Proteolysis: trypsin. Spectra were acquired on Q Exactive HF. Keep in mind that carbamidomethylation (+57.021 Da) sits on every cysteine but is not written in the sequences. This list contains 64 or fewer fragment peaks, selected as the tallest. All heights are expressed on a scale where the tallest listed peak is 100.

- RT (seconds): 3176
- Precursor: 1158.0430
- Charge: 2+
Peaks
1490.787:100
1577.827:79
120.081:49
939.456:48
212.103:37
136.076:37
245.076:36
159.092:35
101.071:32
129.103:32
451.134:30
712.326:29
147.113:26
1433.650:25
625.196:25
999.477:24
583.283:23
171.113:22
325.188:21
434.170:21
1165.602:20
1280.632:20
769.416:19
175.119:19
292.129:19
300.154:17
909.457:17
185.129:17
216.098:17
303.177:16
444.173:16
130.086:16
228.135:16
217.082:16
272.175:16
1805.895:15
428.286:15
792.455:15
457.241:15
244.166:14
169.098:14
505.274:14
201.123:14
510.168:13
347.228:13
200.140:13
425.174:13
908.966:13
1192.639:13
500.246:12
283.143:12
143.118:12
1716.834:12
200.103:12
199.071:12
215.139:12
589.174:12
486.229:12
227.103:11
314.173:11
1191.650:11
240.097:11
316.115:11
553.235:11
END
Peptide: SSMGM(+15.99)DISPIDLINIESFSSR (fair); else SSM(+15.99)GMDISPIDLINIESFSSR (speculative)
Fragment ions for the leading candidate: 175.119 [y1], 583.283 [y5], 712.326 [y6], 939.456 [y8], 1280.632 [y11], 1490.787 [y13], 1577.827 [y14], 510.168 [b5], 625.196 [b6], 451.134 [internal MGM(+15.99)D], 120.081 [F immonium]